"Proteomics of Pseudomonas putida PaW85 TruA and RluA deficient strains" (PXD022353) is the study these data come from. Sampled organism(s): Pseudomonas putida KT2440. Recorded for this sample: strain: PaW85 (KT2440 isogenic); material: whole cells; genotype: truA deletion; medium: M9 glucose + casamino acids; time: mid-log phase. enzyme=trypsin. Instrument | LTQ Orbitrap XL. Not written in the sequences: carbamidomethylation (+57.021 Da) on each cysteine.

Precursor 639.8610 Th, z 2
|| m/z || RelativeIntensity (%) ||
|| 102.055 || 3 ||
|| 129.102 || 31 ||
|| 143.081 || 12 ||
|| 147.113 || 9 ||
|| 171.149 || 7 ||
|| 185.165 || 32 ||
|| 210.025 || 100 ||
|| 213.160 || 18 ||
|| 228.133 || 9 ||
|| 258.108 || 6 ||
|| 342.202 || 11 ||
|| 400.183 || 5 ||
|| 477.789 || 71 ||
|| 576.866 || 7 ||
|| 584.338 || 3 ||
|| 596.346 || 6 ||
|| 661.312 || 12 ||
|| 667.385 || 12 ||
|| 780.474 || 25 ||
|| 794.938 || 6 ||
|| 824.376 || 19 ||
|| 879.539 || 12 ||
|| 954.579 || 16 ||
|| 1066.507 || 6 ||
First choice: AAEQVIAHLAQK, 99%
Modifications: none | Chemical formula: C56H95N17O17 | Theoretical neutral mass: 1277.7092 Da | Precursor mass error: -1.4 ppm | Intensity explained: 26% | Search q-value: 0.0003 | Precursor neutral mass: 1277.707 Da | Stretches of unproven order: E3-Q4, H8-Q11
Peak identities: {"imm(E)": 102.055, "y1-H2O": 129.102, "b2": 143.081, "y1": 147.113, "b4": 400.183, "y5": 596.346, "y6": 667.385, "y7": 780.474, "y8": 879.539}